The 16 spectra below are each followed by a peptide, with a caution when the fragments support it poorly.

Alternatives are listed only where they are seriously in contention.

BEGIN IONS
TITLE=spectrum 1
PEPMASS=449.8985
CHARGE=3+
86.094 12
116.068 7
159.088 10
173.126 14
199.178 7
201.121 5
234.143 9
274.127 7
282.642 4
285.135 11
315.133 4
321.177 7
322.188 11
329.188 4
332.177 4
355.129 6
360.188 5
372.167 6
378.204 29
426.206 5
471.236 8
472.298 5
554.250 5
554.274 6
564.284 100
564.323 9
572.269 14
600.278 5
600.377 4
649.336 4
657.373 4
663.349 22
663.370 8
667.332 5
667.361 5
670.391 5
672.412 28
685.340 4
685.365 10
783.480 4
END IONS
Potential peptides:
* SIQADGLVWGSSK (prob. 90%)
Explained intensity: 60%
Cleavages seen: 8 of 12
Protein: Elongation factor 1-beta (EEF1B2, P24534)
Taxon: Homo sapiens
Stretches of unproven order: S1-I2, A4-G6, S12-K13
Identified fragments: 234.143 = y2 | 321.177 = y3 | 378.204 = y4 | 564.284 = y5 | 282.642 = y5^2+ | 663.349 = y6 | 332.177 = y6^2+ | 201.121 = b2 | 329.188 = b3 | 572.269 = b6 | 685.340 = b7 | 360.188 = y4-H2O | 274.127 = y5-NH3^2+ | 554.250 = b6-H2O | 667.332 = b7-H2O | 173.126 = a2 | 315.133 = int(QAD) | 86.094 = imm L/I

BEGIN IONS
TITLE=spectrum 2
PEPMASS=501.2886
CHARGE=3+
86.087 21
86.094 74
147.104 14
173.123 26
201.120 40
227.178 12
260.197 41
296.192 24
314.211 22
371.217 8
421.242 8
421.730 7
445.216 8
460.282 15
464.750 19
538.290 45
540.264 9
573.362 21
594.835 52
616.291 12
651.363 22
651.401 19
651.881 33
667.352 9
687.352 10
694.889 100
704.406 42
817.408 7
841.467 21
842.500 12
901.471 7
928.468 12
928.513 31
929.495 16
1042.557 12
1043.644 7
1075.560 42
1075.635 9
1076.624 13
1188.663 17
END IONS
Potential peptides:
* LSLIFSHMLAELK (prob. 95%)
* LSLIFSHMLAEIK (prob. 5%)
Leucine and isoleucine cannot be told apart here.
Explained intensity: 74%
Cleavages seen: 10 of 12
Stretches of unproven order: A10-E11, L12-K13
Identified fragments (best match): 260.197 = y2 | 460.282 = y4 | 573.362 = y5 | 704.406 = y6 | 841.467 = y7 | 421.242 = y7^2+ | 928.513 = y8 | 464.750 = y8^2+ | 1075.560 = y9 | 538.290 = y9^2+ | 1188.663 = y10 | 594.835 = y10^2+ | 651.363 = y11^2+ | 694.889 = y12^2+ | 201.120 = b2 | 314.211 = b3 | 929.495 = b8 | 1042.557 = b9 | 296.192 = b3-H2O | 227.178 = int(LI) | 445.216 = int(MLAE) | 86.094 = imm L/I

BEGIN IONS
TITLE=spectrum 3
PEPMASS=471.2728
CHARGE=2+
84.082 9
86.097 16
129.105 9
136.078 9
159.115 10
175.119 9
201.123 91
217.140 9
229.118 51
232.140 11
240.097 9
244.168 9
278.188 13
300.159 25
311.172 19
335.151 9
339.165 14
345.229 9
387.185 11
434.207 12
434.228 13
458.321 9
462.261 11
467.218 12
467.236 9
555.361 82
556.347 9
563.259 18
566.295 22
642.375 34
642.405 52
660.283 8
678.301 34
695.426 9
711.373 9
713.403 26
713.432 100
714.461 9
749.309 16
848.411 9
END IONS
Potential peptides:
* DLASPLIGR (prob. 99%)
Explained intensity: 58%
Cleavages seen: 6 of 8
Protein: G2/mitotic-specific cyclin-B2 (CCNB2, O95067)
Taxon: Homo sapiens
Stretches of unproven order: D1-L2, P5-L6
Identified fragments: 175.119 = y1 | 232.140 = y2 | 345.229 = y3 | 555.361 = y5 | 278.188 = y5^2+ | 642.405 = y6 | 713.432 = y7 | 229.118 = b2 | 300.159 = b3 | 387.185 = b4 | 695.426 = y7-H2O | 201.123 = a2 | 462.261 = parent-H2O^2+ | 86.097 = imm L/I

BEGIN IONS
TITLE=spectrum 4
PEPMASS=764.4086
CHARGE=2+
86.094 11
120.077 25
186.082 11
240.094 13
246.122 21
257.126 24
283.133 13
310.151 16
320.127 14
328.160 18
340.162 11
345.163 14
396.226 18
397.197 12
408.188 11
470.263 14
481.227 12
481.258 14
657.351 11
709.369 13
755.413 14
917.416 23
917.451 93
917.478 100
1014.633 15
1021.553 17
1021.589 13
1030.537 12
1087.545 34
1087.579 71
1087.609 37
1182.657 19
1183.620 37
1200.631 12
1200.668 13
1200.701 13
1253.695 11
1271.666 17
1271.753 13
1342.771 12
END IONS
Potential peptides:
* QGAAIGIPYFTAYR (prob. 90%)
Explained intensity: 34%
Cleavages seen: 5 of 13
Protein: Quinone oxidoreductase (CRYZ, Q08257)
Taxon: Homo sapiens
Stretches of unproven order: Q1-A3, P8-R14
Identified fragments: 917.451 = y7 | 1030.537 = y8 | 1087.545 = y9 | 1200.631 = y10 | 1271.666 = y11 | 257.126 = b3 | 328.160 = b4 | 1183.620 = y10-NH3 | 240.094 = b3-NH3 | 310.151 = b4-H2O | 408.188 = int(PYF) | 86.094 = imm L/I

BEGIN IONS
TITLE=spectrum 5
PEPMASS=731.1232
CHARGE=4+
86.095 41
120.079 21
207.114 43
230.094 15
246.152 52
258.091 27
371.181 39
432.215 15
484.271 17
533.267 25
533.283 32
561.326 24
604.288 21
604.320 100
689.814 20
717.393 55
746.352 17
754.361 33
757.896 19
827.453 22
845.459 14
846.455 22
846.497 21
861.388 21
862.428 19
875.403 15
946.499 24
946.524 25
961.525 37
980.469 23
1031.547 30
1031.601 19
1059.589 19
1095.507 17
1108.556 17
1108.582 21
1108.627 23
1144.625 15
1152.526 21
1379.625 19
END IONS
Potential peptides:
* SFSERFPEDGPELEEILTQLATADAR (prob. 90%)
Explained intensity: 51%
Cleavages seen: 13 of 25
Protein: Dipeptidyl peptidase 3 (DPP3, Q9NY33)
Taxon: Homo sapiens
Stretches of unproven order: S1-F6, P7-E8, D9-E12, A23-D24, A25-R26
Identified fragments: 246.152 = y2 | 432.215 = y4 | 533.267 = y5 | 604.320 = y6 | 717.393 = y7 | 845.459 = y8 | 946.499 = y9 | 1059.589 = y10 | 754.361 = b6 | 980.469 = b8 | 689.814 = b12^2+ | 746.352 = b13^2+ | 875.403 = b15^2+ | 827.453 = y8-H2O | 207.114 = a2 | 86.095 = imm L/I | 120.079 = imm F

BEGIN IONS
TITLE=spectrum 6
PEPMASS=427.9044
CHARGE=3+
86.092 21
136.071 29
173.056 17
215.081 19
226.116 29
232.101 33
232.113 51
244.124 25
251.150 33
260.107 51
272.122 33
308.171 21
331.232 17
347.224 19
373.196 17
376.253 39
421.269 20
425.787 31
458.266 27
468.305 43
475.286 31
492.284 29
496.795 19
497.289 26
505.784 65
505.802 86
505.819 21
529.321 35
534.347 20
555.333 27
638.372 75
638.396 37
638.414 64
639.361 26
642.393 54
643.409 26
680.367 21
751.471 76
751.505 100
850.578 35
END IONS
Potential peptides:
* DGVC(cam)VLGLHLAK (prob. 99%)
Explained intensity: 26%
Cleavages seen: 6 of 11
Protein: Nucleoporin NUP188 (NUP188, Q5SRE5)
Taxon: Homo sapiens
Stretches of unproven order: D1-G2, G7-H9, L10-K12
Identified fragments: 331.232 = y3 | 638.396 = y6 | 751.471 = y7 | 425.787 = y8^2+ | 505.802 = y9^2+ | 555.333 = y10^2+ | 173.056 = b2 | 272.122 = b3 | 497.289 = y9-NH3^2+ | 308.171 = int(GLH)

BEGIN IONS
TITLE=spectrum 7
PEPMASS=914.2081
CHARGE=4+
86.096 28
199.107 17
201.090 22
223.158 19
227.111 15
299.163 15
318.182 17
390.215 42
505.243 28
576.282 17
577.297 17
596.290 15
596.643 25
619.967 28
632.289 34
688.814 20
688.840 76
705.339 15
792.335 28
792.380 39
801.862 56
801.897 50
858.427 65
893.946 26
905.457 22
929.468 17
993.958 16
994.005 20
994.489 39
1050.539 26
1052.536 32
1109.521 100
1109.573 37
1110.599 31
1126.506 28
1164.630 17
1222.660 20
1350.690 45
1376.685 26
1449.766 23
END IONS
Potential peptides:
* LTAEEKEAPSQAPEGDVISMPPLHTSEEELGFSK (prob. 45%)
Identified fragments: 1126.506 = y10 | 632.289 = y11^2+ | 1376.685 = y12 | 688.840 = y12^2+ | 792.380 = y7-NH3 | 1109.521 = y10-NH3 | 318.182 = int(LGF) | 86.096 = imm L/I

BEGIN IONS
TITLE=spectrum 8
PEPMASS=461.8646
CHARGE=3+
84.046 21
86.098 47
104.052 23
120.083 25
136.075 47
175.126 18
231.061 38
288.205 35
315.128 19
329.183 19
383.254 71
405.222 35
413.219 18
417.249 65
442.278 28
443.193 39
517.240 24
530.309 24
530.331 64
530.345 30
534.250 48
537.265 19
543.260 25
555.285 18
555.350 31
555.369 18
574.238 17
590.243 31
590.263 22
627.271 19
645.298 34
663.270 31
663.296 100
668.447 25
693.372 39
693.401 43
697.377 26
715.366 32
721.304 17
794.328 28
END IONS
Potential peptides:
* GGAEQFMEETER (prob. 90%)
Explained intensity: 24%
Cleavages seen: 5 of 11
Protein: T-complex protein 1 subunit eta (CCT7, Q99832)
Taxon: Homo sapiens
Stretches of unproven order: G1-E4, E9-R12
Identified fragments: 534.250 = y4 | 663.296 = y5 | 794.328 = y6 | 315.128 = b4 | 443.193 = b5 | 590.263 = b6 | 721.304 = b7 | 104.052 = imm M | 120.083 = imm F

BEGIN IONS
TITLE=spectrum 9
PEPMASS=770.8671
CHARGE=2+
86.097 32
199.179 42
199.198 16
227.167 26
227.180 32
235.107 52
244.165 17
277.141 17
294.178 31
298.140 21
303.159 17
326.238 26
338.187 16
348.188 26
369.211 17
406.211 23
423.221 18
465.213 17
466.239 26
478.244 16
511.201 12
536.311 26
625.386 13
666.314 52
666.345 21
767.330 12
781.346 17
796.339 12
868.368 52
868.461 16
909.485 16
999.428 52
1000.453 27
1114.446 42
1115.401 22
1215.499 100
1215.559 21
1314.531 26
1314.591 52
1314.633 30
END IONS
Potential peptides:
* LLVTDMSDAEQYR (prob. 99%)
Explained intensity: 44%
Cleavages seen: 9 of 12
Protein: Histone acetyltransferase type B catalytic subunit (HAT1, O14929)
Taxon: Homo sapiens
Stretches of unproven order: A9-E10, Y12-R13
Identified fragments: 338.187 = y2 | 466.239 = y3 | 666.314 = y5 | 781.346 = y6 | 868.368 = y7 | 999.428 = y8 | 1114.446 = y9 | 1215.499 = y10 | 227.180 = b2 | 326.238 = b3 | 199.179 = a2 | 86.097 = imm L/I

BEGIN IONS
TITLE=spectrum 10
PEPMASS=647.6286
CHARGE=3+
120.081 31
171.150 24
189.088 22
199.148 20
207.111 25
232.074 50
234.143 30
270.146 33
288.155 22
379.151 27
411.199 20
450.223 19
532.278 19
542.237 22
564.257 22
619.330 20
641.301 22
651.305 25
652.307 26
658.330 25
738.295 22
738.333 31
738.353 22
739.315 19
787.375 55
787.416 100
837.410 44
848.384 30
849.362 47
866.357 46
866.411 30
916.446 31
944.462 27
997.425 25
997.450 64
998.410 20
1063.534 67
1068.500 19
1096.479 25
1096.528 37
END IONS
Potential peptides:
* STVLTNGEAAMQSSNSESK (prob. 90%)
Explained intensity: 26%
Cleavages seen: 8 of 18
Protein: ATP-dependent RNA helicase DDX18 (DDX18, Q9NVP1)
Taxon: Homo sapiens
Stretches of unproven order: S1-T2, L4-A10, M11-Q12, S16-E17, S18-K19
Identified fragments: 234.143 = y2 | 450.223 = y4 | 564.257 = y5 | 651.305 = y6 | 738.333 = y7 | 997.425 = y9 | 189.088 = b2 | 288.155 = b3 | 944.462 = b10 | 848.384 = y8-H2O | 849.362 = y8-NH3 | 270.146 = b3-H2O

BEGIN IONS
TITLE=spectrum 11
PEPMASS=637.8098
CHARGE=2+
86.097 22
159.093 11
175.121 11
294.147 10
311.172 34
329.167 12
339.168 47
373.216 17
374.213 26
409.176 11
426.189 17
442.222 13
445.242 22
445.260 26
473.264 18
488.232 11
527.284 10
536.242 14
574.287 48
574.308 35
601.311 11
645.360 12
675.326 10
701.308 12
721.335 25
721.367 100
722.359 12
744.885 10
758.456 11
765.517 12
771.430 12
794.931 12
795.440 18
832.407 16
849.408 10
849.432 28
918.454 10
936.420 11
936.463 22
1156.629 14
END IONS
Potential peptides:
* (pyro)-QNLSQFEAQAR (prob. 99%)
Explained intensity: 53%
Cleavages seen: 7 of 10
Protein: Cleavage and polyadenylation specificity factor subunit 7 (CPSF7, Q8N684)
Taxon: Homo sapiens
Stretches of unproven order: Q1-L3, Q9-A10
Identified fragments: 175.121 = y1 | 374.213 = y3 | 445.260 = y4 | 574.287 = y5 | 721.367 = y6 | 849.432 = y7 | 936.463 = y8 | 339.168 = b3 | 832.407 = y7-NH3 | 918.454 = y8-H2O | 409.176 = b4-NH3 | 536.242 = b5-H2O | 311.172 = a3 | 86.097 = imm L/I

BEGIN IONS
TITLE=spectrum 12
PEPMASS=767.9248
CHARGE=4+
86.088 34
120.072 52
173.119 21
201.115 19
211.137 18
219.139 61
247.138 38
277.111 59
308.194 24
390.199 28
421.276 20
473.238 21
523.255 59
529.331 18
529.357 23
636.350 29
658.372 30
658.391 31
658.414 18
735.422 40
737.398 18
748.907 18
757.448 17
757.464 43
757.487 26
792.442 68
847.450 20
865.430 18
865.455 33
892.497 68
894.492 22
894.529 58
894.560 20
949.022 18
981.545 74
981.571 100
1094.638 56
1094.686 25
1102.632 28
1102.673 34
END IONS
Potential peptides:
* FVFEITQPPLLSISSDSLLSHVEQLLR (prob. 90%)
Explained intensity: 49%
Cleavages seen: 14 of 26
Protein: Mitotic spindle assembly checkpoint protein MAD2B (MAD2L2, Q9UI95)
Taxon: Homo sapiens
Stretches of unproven order: F1-E4, P8-L10, S12-I13, S15-L18, Q24-R27
Identified fragments: 529.357 = y4 | 658.391 = y5 | 757.464 = y6 | 894.529 = y7 | 981.545 = y8 | 1094.638 = y9 | 748.907 = y13^2+ | 792.442 = y14^2+ | 892.497 = y16^2+ | 949.022 = y17^2+ | 1102.632 = y20^2+ | 735.422 = y20^3+ | 523.255 = b4 | 636.350 = b5 | 737.398 = b6 | 865.455 = b7 | 847.450 = b7-H2O

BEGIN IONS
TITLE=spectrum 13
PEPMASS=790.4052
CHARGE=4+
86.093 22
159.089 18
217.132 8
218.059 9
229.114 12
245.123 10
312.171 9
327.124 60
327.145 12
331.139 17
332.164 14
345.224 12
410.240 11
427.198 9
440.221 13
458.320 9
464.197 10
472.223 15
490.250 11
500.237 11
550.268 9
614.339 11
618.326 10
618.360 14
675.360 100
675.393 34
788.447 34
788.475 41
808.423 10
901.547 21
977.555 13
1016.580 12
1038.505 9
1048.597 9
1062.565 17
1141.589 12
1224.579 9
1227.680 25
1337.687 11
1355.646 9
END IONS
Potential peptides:
* GYWGLDASAQTTSHELTIPNDLIGC(cam)IIGR (prob. 60%)
Identified fragments: 345.224 = y3 | 675.360 = y6 | 788.447 = y7 | 901.547 = y8 | 1016.580 = y9 | 1227.680 = y11 | 614.339 = y11^2+ | 464.197 = b4 | 427.198 = int(TTSH) | 472.223 = int(WGLD) | 159.089 = imm W

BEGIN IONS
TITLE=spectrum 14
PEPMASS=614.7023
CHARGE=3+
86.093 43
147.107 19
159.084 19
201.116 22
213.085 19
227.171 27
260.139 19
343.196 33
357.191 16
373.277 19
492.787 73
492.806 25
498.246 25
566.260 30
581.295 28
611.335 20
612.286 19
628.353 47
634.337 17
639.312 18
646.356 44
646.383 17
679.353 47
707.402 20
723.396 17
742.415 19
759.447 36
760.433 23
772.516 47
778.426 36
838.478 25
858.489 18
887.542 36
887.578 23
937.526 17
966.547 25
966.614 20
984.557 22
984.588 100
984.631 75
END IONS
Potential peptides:
* TLQVFGIVPDGTLQLLK (prob. 90%)
Explained intensity: 33%
Cleavages seen: 5 of 16
Protein: S-phase kinase-associated protein 2 (SKP2, Q13309)
Taxon: Homo sapiens
Stretches of unproven order: T1-Q3, V4-G6, P9-Q14, L15-K17
Identified fragments: 373.277 = y3 | 984.588 = y9 | 492.787 = y9^2+ | 343.196 = b3 | 646.356 = b6 | 759.447 = b7 | 966.547 = y9-H2O | 628.353 = b6-H2O | 742.415 = b7-NH3

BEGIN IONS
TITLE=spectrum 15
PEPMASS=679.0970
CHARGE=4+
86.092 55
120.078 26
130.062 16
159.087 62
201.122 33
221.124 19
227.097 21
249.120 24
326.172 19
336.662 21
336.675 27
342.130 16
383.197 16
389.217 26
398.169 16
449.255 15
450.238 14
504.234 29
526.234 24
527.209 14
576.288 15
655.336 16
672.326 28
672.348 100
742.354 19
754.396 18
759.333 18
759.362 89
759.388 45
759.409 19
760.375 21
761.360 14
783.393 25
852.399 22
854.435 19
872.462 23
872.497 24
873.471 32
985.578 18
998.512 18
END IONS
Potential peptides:
* FTLSPEDQGPLDIEWLISPADNQK (prob. 90%)
Explained intensity: 32%
Cleavages seen: 6 of 23
Protein: Coxsackievirus and adenovirus receptor (CXADR, P78310)
Taxon: Homo sapiens
Stretches of unproven order: F1-T2, L3-L16, P19-A20, N22-K24
Identified fragments: 389.217 = y3 | 504.234 = y4 | 672.326 = y6 | 336.675 = y6^2+ | 759.362 = y7 | 872.462 = y8 | 249.120 = b2 | 854.435 = y8-H2O | 221.124 = a2 | 326.172 = int(PLD) | 342.130 = int(PED) | 398.169 = int(DQGP) | 527.209 = int(PEDQG)

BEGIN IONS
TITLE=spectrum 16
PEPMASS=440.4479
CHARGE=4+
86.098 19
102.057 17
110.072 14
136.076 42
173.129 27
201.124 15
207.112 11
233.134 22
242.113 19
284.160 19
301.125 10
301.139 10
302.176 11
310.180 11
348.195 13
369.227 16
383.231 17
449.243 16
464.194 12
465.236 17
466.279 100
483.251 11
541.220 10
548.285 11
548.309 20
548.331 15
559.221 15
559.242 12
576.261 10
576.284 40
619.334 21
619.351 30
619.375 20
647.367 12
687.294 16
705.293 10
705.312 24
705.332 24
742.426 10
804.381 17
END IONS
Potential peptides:
* STAYEDYYYHPPPR (prob. 90%)
Explained intensity: 32%
Cleavages seen: 4 of 13
Protein: Heterogeneous nuclear ribonucleoprotein R (HNRNPR, O43390)
Taxon: Homo sapiens
Stretches of unproven order: S1-Y7, P12-R14
Identified fragments: 369.227 = y3 | 466.279 = y4 | 302.176 = y5^2+ | 465.236 = y7^2+ | 449.243 = y4-NH3 | 242.113 = b3-H2O | 464.194 = int(YYH) | 110.072 = imm H | 136.076 = imm Y

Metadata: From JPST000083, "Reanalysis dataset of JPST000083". The sample was prepared from Homo sapiens. Deep proteome profiling of a human induced pluripotent stem cell line by single-shot LC-MS/MS on a two-meter monolithic silica C18 capillary column without prefractionation. there are no experimental groups. The peptides result from digestion with trypsin. For these measurements the instrument was TripleTOF 5600.